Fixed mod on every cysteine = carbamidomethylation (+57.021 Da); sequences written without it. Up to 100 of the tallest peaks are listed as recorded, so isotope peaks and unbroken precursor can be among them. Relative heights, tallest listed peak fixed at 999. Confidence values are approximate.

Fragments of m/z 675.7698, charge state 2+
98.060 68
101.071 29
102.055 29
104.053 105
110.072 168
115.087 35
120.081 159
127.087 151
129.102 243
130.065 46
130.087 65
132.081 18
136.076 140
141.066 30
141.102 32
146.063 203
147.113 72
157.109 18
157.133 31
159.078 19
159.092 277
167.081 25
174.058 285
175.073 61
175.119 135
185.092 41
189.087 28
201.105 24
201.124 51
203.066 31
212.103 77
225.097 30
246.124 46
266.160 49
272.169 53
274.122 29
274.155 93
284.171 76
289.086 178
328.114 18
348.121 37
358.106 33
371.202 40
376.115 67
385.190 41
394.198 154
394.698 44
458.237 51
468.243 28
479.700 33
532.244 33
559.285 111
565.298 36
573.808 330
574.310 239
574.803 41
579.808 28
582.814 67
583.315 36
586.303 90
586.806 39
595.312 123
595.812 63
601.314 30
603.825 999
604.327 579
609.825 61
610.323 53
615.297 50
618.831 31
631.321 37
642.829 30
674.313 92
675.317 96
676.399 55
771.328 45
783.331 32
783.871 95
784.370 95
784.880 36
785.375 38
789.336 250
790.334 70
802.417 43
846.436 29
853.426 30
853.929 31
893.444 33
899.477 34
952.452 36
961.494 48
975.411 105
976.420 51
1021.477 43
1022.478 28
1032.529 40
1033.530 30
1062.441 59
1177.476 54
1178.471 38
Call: [+42.0106]-MDSWDDTSSHK (0.99)
Mods: acetylation on the N-terminus
Formula: C55H79N15O23S
Monoisotopic mass: 1349.5194 Da
Mass error: +4.2 ppm
Cleavages seen: 9 of 10
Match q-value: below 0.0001
Taxon: Dreissena polymorpha
Observed mass: 1349.525 Da
Order not fixed by the main ion series: none
Fragment matches:
ion	m/z
imm(M)	104.053
imm(H)	110.072
y1-H2O	129.102
y1-NH3	130.087
a1	146.063
y1	147.113
imm(W)	159.092
b1	174.058
y2-H2O	266.160
y2	284.171
b2	289.086
a3	348.121
b3-H2O	358.106
y3	371.202
b3	376.115
y4	458.237
y8-NH3²⁺	479.700
y5	559.285
y7-H2O	771.328
y7	789.336
y7 13C	790.334
y8	975.411
y8 13C	976.420
y9	1062.441
y10	1177.476
y10 13C	1178.471

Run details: Species of origin: Dreissena polymorpha. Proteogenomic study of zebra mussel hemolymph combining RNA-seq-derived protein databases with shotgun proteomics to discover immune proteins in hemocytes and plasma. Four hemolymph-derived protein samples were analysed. Proteins were subjected to digestion with trypsin. Instrument of acquisition: Q Exactive.